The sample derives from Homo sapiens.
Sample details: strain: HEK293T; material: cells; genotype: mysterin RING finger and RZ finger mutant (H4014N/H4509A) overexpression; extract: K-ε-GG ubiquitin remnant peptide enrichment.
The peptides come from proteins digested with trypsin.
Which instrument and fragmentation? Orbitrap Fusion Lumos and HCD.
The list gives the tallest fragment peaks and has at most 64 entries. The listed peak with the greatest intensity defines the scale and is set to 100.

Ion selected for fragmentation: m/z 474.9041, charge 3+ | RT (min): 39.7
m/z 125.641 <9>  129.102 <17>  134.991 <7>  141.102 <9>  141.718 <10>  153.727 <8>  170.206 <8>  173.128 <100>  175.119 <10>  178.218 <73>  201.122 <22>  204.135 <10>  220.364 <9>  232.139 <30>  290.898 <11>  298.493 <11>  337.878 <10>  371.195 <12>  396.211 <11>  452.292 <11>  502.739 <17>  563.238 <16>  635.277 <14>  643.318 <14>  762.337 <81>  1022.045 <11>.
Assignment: TVFAK[GG]GAASEDGR
Probability: 99%
Modified residues: a diglycine remnant of ubiquitin on K5
Calculated mass: 1421.6899 Da
Precursor error: +0.4 ppm
Bond coverage: 6 of 12
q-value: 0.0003
Protein match: Multiple PDZ domain protein (MPDZ, O75970)
Location: 2018-2030
Protein's organism: Homo sapiens
Observed mass: 1421.690 Da
Stretches of unproven order: T1-V2, F3-A4, G6-A8, S9-D11
Identified fragments:
a2+	173.128
y1+	175.119
b2+	201.122
y2+	232.139
y9++	502.739
y5+	563.238
y8+	762.337